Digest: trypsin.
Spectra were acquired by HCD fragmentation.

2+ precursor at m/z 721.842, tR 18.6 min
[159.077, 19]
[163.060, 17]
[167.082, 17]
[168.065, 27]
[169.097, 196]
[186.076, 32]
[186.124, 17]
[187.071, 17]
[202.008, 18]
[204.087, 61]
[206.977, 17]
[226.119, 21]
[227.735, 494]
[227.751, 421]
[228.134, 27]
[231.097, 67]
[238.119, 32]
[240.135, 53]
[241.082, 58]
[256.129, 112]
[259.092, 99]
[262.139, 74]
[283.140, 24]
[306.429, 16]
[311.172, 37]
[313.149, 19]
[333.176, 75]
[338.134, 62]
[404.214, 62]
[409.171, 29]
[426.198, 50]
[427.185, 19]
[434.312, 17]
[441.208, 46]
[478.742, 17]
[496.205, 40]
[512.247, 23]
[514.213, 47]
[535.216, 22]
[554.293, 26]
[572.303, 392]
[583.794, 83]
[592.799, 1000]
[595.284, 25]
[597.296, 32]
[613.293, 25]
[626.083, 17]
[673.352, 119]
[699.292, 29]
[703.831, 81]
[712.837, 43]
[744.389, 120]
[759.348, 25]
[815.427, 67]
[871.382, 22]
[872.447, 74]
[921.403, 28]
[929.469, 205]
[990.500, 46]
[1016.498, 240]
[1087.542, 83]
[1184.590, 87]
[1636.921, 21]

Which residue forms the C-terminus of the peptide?
That is lysine (K).

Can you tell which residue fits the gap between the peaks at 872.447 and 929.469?
Observed difference: 57.022. Matching residue: glycine (G). Residue mass: 57.021.

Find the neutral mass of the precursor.
Subtract 1.00728 from the m/z and multiply the result by 2: 1441.669 Da.

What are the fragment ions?
y2 +DK: 262.139
y3 +A: 333.176
y4 +A: 404.214
y6 +PA: 572.303
y7 +T: 673.352
y8 +A: 744.389
y9 +A: 815.427
y10 +G: 872.447
y11 +G: 929.469
y12 +S: 1016.498
y13 +A: 1087.542
y14 +P: 1184.590
y14++: 592.799
b2 +EE: 259.092
b4 +PA: 427.185
b5 +S: 514.213
b8 +GGA: 699.292
b10 +AT: 871.382
y6-H2O: 554.293
y14-H2O++: 583.794
b2-H2O: 241.082
b3-H2O: 338.134
b4-H2O: 409.171
b5-H2O: 496.205
a2: 231.097
precursor-H2O++: 712.837
int. AS: 159.077
int. PA: 169.097
int. AD: 187.071
int. PAS-H2O: 238.119
int. PAA: 240.135
int. PAS: 256.129
int. PAAA: 311.172
int. PASG: 313.149
int. PAAAD: 426.198
int. PASGGA: 441.208

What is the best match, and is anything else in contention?
EEPASGGAATPAAADK
ID confidence: 99%

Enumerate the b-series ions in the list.
b2, b4, b5, b8 and b10.

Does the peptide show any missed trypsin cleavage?
Missed cleavages: none.

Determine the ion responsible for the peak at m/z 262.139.
At m/z 262.139 the ion is y2, which denotes the last 2 residues (DK), charge 1+.

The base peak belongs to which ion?
The signal at m/z 592.799 is annotated y14++: the last 14 residues (PASGGAATPAAADK), charge 2+.